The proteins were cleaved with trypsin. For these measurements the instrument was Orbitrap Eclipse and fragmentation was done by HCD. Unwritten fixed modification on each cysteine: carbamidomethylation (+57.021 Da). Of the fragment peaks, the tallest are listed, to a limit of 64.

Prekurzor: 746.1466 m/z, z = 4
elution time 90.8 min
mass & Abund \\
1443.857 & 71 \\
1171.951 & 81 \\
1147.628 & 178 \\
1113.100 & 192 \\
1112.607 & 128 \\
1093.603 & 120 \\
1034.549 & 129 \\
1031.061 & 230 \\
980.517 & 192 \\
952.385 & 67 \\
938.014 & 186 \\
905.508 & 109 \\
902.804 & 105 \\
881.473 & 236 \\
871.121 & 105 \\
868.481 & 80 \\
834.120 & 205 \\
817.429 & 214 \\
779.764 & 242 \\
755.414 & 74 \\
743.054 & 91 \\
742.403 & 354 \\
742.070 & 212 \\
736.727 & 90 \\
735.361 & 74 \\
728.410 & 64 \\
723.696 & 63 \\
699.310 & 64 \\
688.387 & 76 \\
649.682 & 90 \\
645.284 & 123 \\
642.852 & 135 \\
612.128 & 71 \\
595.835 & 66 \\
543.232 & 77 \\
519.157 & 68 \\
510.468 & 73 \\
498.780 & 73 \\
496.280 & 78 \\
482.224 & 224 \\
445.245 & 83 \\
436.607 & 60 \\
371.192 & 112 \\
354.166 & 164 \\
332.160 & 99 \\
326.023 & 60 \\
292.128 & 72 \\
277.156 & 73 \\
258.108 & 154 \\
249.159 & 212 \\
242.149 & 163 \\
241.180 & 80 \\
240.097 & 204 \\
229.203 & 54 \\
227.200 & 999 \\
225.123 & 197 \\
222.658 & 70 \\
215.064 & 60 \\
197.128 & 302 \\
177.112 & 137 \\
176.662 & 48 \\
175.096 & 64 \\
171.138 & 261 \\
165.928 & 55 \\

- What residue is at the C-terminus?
  Lysine [K].

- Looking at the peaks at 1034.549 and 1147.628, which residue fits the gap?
  It works out to 113.079, which fits leucine or isoleucine (L/I) (residue mass 113.084).

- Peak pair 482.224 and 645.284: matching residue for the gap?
  Peak-to-peak difference 163.060; matches tyrosine (Y), residue mass 163.063.

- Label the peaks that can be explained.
  905.51 y9+, 1034.55 y10+, 1147.63 y11+, 642.85 y12++, 817.43 y15++, 881.47 y16++, 938.01 y17++, 1031.06 y19++, 1112.61 y20++, 742.07 y20+++, 779.76 y21+++, 834.12 y22+++, 225.12 b2+, 354.17 b3+, 482.22 b4+, 645.28 b5+, 197.13 a2+, 371.19 internal LEQ, 742.40 y20+++ isotope, 1113.10 y20++ isotope

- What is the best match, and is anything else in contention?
  - [Gln->pyro-Glu]-QLEQYIYSVIKSYVHLESTAKNSGIK: 0.99

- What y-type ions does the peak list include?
  y9, y10, y11, y12, y15, y16, y17, y19, y20, y21 and y22.

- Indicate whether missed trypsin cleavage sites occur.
  Yes, 2; the enzyme did not cut after K11 and K21.